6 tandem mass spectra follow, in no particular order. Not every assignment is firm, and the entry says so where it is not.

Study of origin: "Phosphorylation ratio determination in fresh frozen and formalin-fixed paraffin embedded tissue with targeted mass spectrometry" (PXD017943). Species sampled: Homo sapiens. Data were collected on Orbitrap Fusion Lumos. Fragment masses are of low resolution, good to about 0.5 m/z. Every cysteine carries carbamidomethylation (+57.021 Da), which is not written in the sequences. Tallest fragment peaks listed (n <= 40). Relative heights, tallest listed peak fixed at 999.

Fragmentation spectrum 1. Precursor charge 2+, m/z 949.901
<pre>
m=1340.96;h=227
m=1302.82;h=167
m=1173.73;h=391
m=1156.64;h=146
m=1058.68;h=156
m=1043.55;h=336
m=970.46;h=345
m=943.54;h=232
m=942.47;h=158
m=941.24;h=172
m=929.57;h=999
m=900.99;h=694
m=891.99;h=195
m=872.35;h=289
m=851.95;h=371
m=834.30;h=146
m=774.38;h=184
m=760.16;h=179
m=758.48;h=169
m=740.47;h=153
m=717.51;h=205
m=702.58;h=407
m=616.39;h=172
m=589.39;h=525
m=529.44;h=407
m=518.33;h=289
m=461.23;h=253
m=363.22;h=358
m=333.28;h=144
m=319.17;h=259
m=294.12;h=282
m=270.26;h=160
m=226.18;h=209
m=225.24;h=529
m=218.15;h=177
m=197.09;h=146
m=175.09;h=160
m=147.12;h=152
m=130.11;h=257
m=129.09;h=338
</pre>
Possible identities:
1) SHS[+79.9663]S[+79.9663]PSLNPDTSPITAK, high
2) S[+79.9663]HSS[+79.9663]PSLNPDTSPITAK, very low
Modified residues: phosphorylation on S3 and phosphorylation on S4; Monoisotopic mass: 1897.7860 Da
What each peak is (top candidate): y9 (929.57), parent-H3PO4++ (900.99), b2 (225.24), y5 (529.44), b8 (970.46), y1-H2O (129.09), y10 (1043.55), b8-H3PO4 (872.35), b3-H3PO4 (294.12), y3 (319.17), b4-H3PO4 (461.23), y13 (1340.96), y7 (717.51), y2 (218.15), parent-H2O++ (941.24), y6 (616.39), b7-H3PO4 (758.48), y1 (147.12), y11 (1156.64), a2 (197.09)

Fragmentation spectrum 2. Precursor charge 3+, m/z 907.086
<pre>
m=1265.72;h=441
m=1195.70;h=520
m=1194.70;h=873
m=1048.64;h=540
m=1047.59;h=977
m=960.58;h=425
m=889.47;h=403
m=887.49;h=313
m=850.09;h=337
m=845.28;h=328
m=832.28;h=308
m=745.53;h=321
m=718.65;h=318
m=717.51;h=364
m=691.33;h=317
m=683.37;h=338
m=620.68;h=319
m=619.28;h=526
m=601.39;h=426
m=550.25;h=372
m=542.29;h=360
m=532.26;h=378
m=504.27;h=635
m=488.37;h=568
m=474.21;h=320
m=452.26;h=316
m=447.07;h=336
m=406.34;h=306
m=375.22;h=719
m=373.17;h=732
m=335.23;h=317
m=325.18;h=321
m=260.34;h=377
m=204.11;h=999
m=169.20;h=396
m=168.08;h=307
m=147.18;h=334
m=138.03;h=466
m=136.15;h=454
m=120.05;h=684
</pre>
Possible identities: none found

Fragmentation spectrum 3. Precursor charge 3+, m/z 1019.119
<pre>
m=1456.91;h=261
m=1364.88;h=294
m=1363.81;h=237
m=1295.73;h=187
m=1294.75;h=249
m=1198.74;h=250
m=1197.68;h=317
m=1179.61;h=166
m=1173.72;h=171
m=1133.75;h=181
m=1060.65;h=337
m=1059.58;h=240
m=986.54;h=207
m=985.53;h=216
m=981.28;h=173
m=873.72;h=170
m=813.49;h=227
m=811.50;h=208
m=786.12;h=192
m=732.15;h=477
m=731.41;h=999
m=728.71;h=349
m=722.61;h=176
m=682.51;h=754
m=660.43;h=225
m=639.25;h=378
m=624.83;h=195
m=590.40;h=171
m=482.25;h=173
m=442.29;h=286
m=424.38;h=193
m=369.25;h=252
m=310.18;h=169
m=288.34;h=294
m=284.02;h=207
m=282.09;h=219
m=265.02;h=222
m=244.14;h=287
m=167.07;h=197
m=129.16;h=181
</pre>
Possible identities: no peptide assigned

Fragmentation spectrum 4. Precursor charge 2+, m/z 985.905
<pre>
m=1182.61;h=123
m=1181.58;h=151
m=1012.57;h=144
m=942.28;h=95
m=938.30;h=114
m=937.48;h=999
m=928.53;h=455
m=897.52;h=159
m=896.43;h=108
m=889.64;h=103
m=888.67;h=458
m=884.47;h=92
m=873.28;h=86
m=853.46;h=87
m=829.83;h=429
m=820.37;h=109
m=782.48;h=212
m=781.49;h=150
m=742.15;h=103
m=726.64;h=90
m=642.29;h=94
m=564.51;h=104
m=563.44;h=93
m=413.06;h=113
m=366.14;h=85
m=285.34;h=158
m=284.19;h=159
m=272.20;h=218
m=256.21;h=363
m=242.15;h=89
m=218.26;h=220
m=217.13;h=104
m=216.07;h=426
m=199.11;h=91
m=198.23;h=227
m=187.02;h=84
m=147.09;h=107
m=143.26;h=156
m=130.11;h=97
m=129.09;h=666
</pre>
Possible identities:
1) SKS[+79.9663]YDEGLDDYREDAK, very high
Modified residues: phosphorylation on S3; Monoisotopic mass: 1969.7942 Da
What each peak is: y1-H2O (129.09), y14-H3PO4++ (829.83), b2 (216.07), b2-H2O (198.23), y2 (218.26), y10 (1181.58), y6 (781.49), y10 M+1 (1182.61), y7 (896.43), y1 (147.09), b8-H2O or y15++ (942.28), b3-NH3 (366.14)

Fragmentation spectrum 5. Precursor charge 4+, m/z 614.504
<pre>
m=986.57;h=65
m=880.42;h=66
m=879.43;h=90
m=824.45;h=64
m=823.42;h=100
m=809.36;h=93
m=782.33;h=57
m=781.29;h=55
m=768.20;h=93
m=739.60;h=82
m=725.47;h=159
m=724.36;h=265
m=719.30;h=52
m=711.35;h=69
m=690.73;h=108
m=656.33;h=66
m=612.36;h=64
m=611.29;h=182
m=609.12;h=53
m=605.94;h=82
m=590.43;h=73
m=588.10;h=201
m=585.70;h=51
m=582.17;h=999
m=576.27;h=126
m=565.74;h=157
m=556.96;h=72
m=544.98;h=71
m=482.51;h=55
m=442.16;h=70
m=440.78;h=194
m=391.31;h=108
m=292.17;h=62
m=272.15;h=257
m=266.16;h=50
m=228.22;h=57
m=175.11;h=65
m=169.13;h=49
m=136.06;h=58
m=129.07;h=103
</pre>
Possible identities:
1) TDHGAEIVYKS[+79.9663]PVVS[+79.9663]GDTS[+79.9663]PR, moderate
2) TDHGAEIVYKS[+79.9663]PVVS[+79.9663]GDT[+79.9663]SPR, very low
3) TDHGAEIVYKS[+79.9663]PVVSGDT[+79.9663]S[+79.9663]PR, very low
What each peak is (top candidate): b15+++ (582.17), b7 (724.36), y2 (272.15), y10++ (588.10), b6 (611.29), b7 M+1 (725.47), y7-H3PO4++ (391.31), b13-H3PO4++ (690.73), b8 (823.42), y7 (879.43), b13++ (739.60), y4-H3PO4 (442.16), b9 (986.57), y1 (175.11), b6 M+1 (612.36), b8 M+1 (824.45), imm(Y) (136.06), y7-H3PO4 (781.29)

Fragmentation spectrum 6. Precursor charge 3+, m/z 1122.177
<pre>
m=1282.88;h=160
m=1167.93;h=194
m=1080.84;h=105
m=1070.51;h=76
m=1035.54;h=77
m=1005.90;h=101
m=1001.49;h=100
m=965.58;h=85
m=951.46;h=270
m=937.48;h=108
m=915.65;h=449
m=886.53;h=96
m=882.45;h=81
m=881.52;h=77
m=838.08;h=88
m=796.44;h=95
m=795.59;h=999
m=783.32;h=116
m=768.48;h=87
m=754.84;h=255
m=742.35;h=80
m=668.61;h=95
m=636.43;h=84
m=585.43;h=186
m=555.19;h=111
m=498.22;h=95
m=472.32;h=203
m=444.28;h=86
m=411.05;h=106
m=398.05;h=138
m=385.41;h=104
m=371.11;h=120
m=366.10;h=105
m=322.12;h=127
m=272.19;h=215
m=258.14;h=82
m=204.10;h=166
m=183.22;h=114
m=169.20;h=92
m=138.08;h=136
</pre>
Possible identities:
1) AEGIEGETLTAS[+79.9663]PQAPGS[+79.9663]PEDSEGVPLISLPR, high
Modified residues: phosphorylation on S12 and phosphorylation on S18; Monoisotopic mass: 3363.5160 Da
What each peak is: y7 (795.59), y17++ (915.65), y2 (272.19), y4 (472.32), y11 (1167.93), y5 (585.43), y12 (1282.88), b4 (371.11), b2-H2O (183.22), y10 (1080.84), y3 (385.41), b10 (1001.49), b3 (258.14), b9-H2O (882.45)